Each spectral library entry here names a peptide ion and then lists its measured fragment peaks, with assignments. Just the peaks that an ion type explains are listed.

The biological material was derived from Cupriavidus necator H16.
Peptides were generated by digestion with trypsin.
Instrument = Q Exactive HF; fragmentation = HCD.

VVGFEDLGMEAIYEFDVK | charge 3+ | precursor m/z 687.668
- 800.383/100 y(6)
- 171.149/35 a(2)
- 913.468/33 y(7)
- 637.319/31 y(5)
- 984.505/31 y(8)
- 508.277/29 y(4)
- 246.181/28 y(2)
- 817.410/22 b(8)
- 293.113/21 internal YE
- 555.209/16 internal YEFD
- 199.144/15 b(2)
- 1113.547/15 y(9)
- 361.208/13 y(3)
- 1077.494/13 b(10)
- 948.450/12 b(9)
- 147.113/12 y(1)
- 392.146/9 internal FED
- 1301.610/9 y(11)
- 261.091/8 internal ME
- 449.167/8 internal GFED
- 647.304/8 b(6)
- 177.102/8 internal GF-28
- 265.119/7 internal YE-28
- 1148.530/7 b(11)
- 205.097/7 internal GF
- 799.399/6 b(8)-18
- 760.386/6 b(7)
- 433.209/6 internal VGFE
- 201.087/5 internal EA
Assignment confidence: 99%

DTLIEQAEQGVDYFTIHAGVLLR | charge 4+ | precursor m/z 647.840
- 765.473/100 y(7)
- 702.885/93 y(12)^2+
- 780.931/75 y(14)^2+
- 312.155/68 b(3)-18
- 628.414/54 y(6)
- 330.166/45 b(3)
- 836.449/45 y(15)-17^2+
- 979.605/44 y(9)
- 645.373/40 y(11)^2+
- 557.377/37 y(5)
- 878.557/36 y(8)
- 563.841/35 y(10)^2+
- 189.087/34 a(2)
- 217.082/34 b(2)
- 240.098/30 internal EQ-18
- 383.240/28 y(7)^2+
- 771.386/26 b(7)
- 1126.674/25 y(10)
- 845.465/24 y(15)^2+ isotope
- 443.250/22 b(4)
- 201.087/21 internal AE
- 311.135/19 internal EQA-18
- 752.421/19 y(13)^2+
- 490.306/19 y(9)^2+
- 258.109/17 internal EQ
- 329.146/17 internal EQA
- 844.961/16 y(15)^2+
- 199.071/16 b(2)-18
- 243.134/14 internal IE
- 1404.765/13 y(12)
- 1289.739/13 y(11)
- 909.479/12 y(16)^2+
- 835.955/12 y(15)-18^2+
- 945.001/12 y(17)^2+
- 1085.511/11 b(10)
Assignment confidence: 99%

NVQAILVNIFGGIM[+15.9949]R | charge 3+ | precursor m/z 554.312
- 549.281/100 y(5)
- 696.349/97 y(6)
- 632.351/86 y(6)-64
- 485.283/74 y(5)-64
- 120.081/71 immonium F
- 186.124/52 a(2)
- 639.382/41 b(6)
- 413.214/40 b(4)
- 526.299/38 b(5)
- 214.119/34 b(2)
- 738.451/21 b(7)
- 923.476/18 y(8)
- 200.139/18 internal VQ-28
- 859.479/18 y(8)-64
- 622.355/16 b(6)-17
- 342.177/15 b(3)
- 492.260/15 y(4)
- 313.187/15 internal QAI
- 745.435/13 y(7)-64
- 348.679/13 y(6)^2+
- 809.433/12 y(7)
- 327.202/11 internal LVN
- 428.261/11 y(4)-64
- 200.103/11 internal QA
- 509.272/10 b(5)-17
- 228.134/10 internal VQ
- 175.119/8 y(1)
- 721.424/8 b(7)-17
- 852.493/8 b(8)
- 426.271/6 internal QAIL
- 298.212/6 internal AIL
- 835.469/6 b(8)-17
Assignment confidence: 99%

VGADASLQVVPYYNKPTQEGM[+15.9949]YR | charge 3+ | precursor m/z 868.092
- 831.883/100 y(13)^2+
- 997.441/66 y(8)
- 1662.760/44 y(13)
- 881.417/44 y(14)^2+
- 799.884/30 y(13)-64^2+
- 933.442/25 y(8)-64
- 994.981/22 y(16)^2+
- 1598.759/20 y(13)-64
- 930.951/20 y(15)^2+
- 343.161/20 b(4)
- 666.325/19 internal PYYNK
- 986.470/18 y(16)-17^2+
- 1095.038/17 y(18)^2+
- 315.130/17 internal QEG
- 1051.523/15 y(17)^2+
- 228.134/15 b(3)
- 849.418/13 y(14)-64^2+
- 841.443/13 b(9)
- 742.373/13 b(8)
- 1239.579/12 y(10)
- 244.093/12 internal GAD
- 428.250/11 internal SLQV
- 614.315/10 b(7)
- 329.182/10 internal SLQ
- 341.218/10 internal LQV
- 242.150/9 internal LQ
- 414.198/9 b(5)
- 538.229/8 internal PYYN
- 1125.536/8 y(9)
- 386.203/7 a(5)
- 261.123/7 internal PY
- 701.825/7 y(11)^2+
- 596.305/7 b(7)-18
- 1130.558/7 y(19)^2+
- 424.187/7 internal PYY
Assignment confidence: 99%